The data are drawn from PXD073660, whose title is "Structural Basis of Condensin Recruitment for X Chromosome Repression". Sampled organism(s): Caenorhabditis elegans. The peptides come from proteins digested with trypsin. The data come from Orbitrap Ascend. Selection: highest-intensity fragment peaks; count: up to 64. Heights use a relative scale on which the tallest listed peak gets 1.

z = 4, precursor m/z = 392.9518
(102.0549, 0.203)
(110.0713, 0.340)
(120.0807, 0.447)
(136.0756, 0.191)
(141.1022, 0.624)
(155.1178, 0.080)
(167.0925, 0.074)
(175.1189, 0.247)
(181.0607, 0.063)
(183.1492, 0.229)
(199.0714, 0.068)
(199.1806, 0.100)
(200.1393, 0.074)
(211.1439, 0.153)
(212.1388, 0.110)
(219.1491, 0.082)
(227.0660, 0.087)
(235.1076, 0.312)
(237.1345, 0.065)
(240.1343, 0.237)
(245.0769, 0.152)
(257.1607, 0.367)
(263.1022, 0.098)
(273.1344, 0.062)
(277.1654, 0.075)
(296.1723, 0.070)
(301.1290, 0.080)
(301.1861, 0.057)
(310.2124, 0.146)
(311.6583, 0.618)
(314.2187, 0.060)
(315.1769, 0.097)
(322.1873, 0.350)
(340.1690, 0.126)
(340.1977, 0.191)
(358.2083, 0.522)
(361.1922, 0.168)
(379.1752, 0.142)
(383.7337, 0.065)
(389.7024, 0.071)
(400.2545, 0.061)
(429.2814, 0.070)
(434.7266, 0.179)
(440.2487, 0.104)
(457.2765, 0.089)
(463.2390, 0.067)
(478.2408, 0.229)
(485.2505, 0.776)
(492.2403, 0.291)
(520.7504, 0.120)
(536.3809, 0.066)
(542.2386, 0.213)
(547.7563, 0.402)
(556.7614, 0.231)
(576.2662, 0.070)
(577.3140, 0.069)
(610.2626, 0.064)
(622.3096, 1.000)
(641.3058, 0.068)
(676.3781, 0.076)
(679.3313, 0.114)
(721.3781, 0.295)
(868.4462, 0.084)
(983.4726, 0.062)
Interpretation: (+57.02)-KATVEDFVHYFR (0.50); or K(+57.02)ATVEDFVHYFR (0.20)
Peak labels (first sequence):
y4: 622.3096
y3: 485.2505
y4 2+: 311.6583
b3: 358.2083
b2-H2O 2+: 120.0807
y8-H2O 2+: 547.7563
b2: 257.1607
y2: 322.1873
H immonium: 110.0713
DF-CO internal: 235.1076
y5: 721.3781
y7 2+: 492.2403
y1: 175.1189
b2-NH3: 240.1343
y8 2+: 556.7614
E immonium: 102.0549
Y immonium: 136.0756
b3-H2O: 340.1977
y6 2+: 434.7266
y5 2+: 361.1922
ED internal: 245.0769
b4-NH3: 440.2487
DF internal: 263.1022
b4: 457.2765
ED-H2O internal: 227.0660
y6: 868.4462
HY internal: 301.1290
a4: 429.2814
VH internal: 237.1345
y7: 983.4726
HY-CO internal: 273.1344